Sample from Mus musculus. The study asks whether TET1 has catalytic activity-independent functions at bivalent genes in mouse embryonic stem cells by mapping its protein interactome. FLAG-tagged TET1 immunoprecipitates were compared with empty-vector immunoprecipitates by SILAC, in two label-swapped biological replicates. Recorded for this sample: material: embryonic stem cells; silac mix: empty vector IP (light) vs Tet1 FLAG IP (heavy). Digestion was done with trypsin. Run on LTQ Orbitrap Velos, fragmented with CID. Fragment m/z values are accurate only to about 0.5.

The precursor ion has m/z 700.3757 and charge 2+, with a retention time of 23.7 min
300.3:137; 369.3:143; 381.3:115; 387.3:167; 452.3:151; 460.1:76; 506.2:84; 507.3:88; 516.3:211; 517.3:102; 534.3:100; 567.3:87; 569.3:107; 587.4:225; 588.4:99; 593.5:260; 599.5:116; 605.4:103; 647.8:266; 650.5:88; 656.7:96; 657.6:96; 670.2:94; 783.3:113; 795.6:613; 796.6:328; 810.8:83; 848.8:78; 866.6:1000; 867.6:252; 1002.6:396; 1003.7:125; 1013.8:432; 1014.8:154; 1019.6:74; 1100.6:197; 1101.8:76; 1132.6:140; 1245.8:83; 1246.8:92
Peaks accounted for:
300.3	b3
369.3	b4-H2O
381.3	y3
387.3	b4
452.3	y4
506.2	a5
516.3	b5-H2O
534.3	b5
587.4	b6-H2O
588.4	b6-H2O M+1
605.4	b6
795.6	y7
796.6	y7 M+1
848.8	y8-H2O
866.6	y8
867.6	y8 M+1
1002.6	b10-NH3
1003.7	b10-NH3 M+1
1013.8	y9
1014.8	y9 M+1
1019.6	b10
1100.6	y10
1101.8	y10 M+1
1132.6	b11
1245.8	b12
Top candidate: SPDSFATNQALIK(+8)
Probability correct: 99%
Modifications: a heavy SILAC label on K13; Calculated mass: 1398.7234 Da; Precursor mass error: +9.6 ppm; Cleavages seen: 8 of 12; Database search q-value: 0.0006